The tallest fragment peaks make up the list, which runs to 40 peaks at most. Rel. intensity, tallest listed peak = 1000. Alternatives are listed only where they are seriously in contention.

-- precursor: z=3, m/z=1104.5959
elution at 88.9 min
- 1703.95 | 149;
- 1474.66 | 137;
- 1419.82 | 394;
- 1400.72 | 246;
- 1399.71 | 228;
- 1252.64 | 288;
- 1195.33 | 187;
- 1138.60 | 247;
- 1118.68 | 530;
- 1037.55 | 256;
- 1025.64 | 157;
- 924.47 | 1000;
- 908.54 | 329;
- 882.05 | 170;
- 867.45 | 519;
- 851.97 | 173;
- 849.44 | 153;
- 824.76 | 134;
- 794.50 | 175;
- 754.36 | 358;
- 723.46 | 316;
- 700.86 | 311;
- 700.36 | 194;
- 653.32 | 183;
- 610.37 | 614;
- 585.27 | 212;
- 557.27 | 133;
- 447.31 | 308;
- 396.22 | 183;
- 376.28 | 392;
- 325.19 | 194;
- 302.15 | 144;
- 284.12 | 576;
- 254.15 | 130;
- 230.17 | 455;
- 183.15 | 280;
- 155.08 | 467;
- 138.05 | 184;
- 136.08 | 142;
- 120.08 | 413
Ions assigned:
y1 +K(tmt): 376.28
y2 +A: 447.31
y3 +Y: 610.37
y4 +I: 723.46
y5 +A: 794.50
y6 +N: 908.54
y8 +PL: 1118.68
y11 +PGF: 1419.82
y14^2+ +PGE: 851.97
b3 +(tmt)-EMY: 653.32
b4 +T: 754.36
b5 +L: 867.45
b6 +G: 924.47
b7 +I: 1037.55
b8 +T: 1138.60
b9 +N: 1252.64
b10 +F: 1399.71
b5-H2O: 849.44
int PG: 155.08
int PGE: 284.12
int PGF: 302.15
int PLN: 325.19
int PLNA: 396.22
int PGEPGF: 585.27
F immonium: 120.08
Y immonium: 136.08
tag ion: 230.17
b10 isotope: 1400.72
Leading candidate: (tmt)-EMYTLGITNFPIPGEPGFPLNAIYAK(tmt)
Match confidence: high, 99%
Modifications: a TMT 6/10/11-plex tag on the N-terminus and a TMT 6/10/11-plex tag on K26 | Molecular formula: C151[13C]8H241N31[15N]2O41S | Matched intensity: 81% | From protein: Actin-related protein 2/3 complex subunit 3 (Arpc3, Q9JM76)

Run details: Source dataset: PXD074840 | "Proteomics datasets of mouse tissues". The material is from Mus musculus. Recorded for this sample: strain: C57BL/6N; sex: male and female mixed in TMT set. The proteins underwent trypsin digestion. Fragment spectra were generated by HCD and measured on Orbitrap Exploris 240.